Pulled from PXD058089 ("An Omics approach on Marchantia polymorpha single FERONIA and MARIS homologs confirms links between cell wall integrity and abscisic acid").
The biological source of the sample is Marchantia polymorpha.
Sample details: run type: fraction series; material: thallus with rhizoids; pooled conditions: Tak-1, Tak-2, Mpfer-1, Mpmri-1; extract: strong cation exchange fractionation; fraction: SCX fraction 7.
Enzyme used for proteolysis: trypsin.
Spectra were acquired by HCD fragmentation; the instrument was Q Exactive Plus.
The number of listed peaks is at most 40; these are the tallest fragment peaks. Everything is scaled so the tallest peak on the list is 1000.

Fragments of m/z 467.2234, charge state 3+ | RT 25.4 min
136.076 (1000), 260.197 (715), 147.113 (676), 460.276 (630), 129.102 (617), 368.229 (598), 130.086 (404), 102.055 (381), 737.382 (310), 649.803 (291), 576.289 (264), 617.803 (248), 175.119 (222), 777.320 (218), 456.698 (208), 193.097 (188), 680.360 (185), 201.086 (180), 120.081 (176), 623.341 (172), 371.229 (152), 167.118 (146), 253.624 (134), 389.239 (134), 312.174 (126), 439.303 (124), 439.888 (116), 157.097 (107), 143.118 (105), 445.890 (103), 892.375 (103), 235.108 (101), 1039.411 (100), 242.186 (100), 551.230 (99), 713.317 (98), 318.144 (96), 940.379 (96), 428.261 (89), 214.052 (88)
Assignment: TM[Oxidation]REEGGYAEIK
Confidence: secure
Modified residues: oxidation on M2 | Molecular formula: C58H94N16O22S | Monoisotopic mass: 1398.6449 Da | Precursor error: +2.5 ppm | Source protein: glutamine synthetase (MARPO_3414s0001, A0A2R6VXF8) | Neutral mass: 1398.648 Da
Matched peaks: 136.076 Y immonium | 260.197 y2 | 147.113 y1 | 460.276 y4 | 129.102 y1-H2O | 130.086 y1-NH3 | 102.055 E immonium | 737.382 y7 | 649.803 y11^2 | 576.289 y10^2 | 617.803 y11-CH4SO^2 | 777.320 b7 | 680.360 y6 | 201.086 int AE | 623.341 y5 | 371.229 y3-H2O | 389.239 y3 | 312.174 y5^2 | 445.890 p-CH4SO^3 | 235.108 int YA | 242.186 y2-H2O | 713.317 b7-CH4SO | 940.379 b8